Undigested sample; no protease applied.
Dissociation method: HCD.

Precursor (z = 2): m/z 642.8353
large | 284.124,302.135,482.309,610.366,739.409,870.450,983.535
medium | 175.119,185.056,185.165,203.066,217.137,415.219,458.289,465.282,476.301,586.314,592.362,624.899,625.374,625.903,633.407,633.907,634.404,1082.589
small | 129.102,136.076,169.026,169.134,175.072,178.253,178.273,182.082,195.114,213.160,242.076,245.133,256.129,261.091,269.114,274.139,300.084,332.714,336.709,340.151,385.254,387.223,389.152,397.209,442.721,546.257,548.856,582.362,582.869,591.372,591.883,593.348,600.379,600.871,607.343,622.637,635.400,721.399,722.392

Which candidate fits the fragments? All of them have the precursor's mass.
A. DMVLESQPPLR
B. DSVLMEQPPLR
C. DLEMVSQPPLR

Chosen: B (DSVLMEQPPLR). How many b and y ions does each candidate match? 4 for A, 11 for B and 4 for C.

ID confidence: 99%
Peaks accounted for: 870.450 -> y7, 983.535 -> y8, 482.309 -> y4, 284.124 -> b3-H2O, 739.409 -> y6, 302.135 -> b3, 610.366 -> y5, 203.066 -> b2, 415.219 -> b4, 465.282 -> y4-NH3, 185.165 -> int. VL-CO, 175.119 -> y1, 217.137 -> int. LM-CO, 185.056 -> b2-H2O, 175.072 -> a2, 385.254 -> y3, 721.399 -> y6-H2O, 397.209 -> b4-H2O, 245.133 -> int. LM, 546.257 -> b5, 261.091 -> int. ME, 274.139 -> a3, 213.160 -> int. VL, 387.223 -> a4, 195.114 -> int. PP